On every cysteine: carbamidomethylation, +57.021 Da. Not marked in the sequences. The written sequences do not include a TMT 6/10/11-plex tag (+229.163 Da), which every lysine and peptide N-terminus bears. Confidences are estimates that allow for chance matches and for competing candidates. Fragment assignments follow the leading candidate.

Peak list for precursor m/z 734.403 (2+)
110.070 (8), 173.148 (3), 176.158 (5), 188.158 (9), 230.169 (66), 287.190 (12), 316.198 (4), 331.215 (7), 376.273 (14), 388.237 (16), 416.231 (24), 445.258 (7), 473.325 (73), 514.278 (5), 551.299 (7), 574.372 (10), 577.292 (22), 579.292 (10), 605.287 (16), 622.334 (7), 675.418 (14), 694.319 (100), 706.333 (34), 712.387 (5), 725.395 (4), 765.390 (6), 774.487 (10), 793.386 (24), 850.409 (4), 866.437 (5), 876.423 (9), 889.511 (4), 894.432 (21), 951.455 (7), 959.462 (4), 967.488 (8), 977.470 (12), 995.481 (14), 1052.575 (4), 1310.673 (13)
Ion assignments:
- y1 +K, 376.273
- y2 +P, 473.325
- y3 +T, 574.372
- y4 +T, 675.418
- y5 +V, 774.487
- y6 +D, 889.511
- y6²⁺, 445.258
- y7 +Y, 1052.575
- b1 +G, 287.190
- b2 +E, 416.231
- b3 +Y, 579.292
- b4 +D, 694.319
- b5 +V, 793.386
- b6 +T, 894.432
- b7 +T, 995.481
- b6-H2O, 876.423
- b7-H2O, 977.470
- a2, 388.237
- a3, 551.299
- a5, 765.390
- a6, 866.437
- a7, 967.488
- precursor-H2O²⁺, 725.395
- whole tag, 230.169
Peptide matches: {"GEYDVTTPK": "99%"}
PTMs: only the fixed ones; Chemical formula: C60[13C]8H108N12[15N]2O21; Bond coverage: 8 of 8; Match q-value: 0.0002

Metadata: Digestion enzyme: trypsin. Spectra were acquired by HCD fragmentation.